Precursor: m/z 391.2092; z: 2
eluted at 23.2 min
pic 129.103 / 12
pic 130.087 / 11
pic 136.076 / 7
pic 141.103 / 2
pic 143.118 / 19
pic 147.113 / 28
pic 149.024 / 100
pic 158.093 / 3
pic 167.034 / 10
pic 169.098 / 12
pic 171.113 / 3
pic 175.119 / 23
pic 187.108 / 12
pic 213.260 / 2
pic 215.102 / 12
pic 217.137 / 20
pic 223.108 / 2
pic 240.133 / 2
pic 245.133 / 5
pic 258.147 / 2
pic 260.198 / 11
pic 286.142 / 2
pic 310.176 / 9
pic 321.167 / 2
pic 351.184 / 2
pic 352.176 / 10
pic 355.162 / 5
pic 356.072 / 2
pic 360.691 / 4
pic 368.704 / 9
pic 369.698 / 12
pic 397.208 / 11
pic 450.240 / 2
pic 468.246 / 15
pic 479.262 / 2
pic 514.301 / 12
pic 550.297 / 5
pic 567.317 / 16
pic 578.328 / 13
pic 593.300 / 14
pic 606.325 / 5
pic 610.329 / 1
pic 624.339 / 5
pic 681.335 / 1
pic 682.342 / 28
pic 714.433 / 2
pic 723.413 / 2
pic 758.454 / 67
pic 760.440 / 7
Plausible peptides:
  VDVASYK (99%)
Modifications: none; Molecular formula: C35H56N8O12; Share of listed intensity explained: 31%; Bond coverage: 6 of 6; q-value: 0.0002; Source protein: Cysteine--tRNA ligase (cysS, Q57E65); Protein positions: 187-193; Order not shown by the fragments: none
Ion assignments: 147.113 y1 +K; 310.176 y2 +Y; 397.208 y3 +S; 468.246 y4 +A; 567.317 y5 +V; 682.342 y6 +D; 215.102 b2 +VD; 129.103 y1-18; 130.087 y1-17; 450.240 y4-18; 550.297 y5-17; 187.108 a2; 240.133 internal VAS-18; 258.147 internal VAS; 286.142 internal DVA; 136.076 immonium Y

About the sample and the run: Derived from Brucella abortus. Recorded for this sample: strain: 104-M; material: cells. The peptides result from digestion with trypsin. Mass spectrometer: Q Exactive.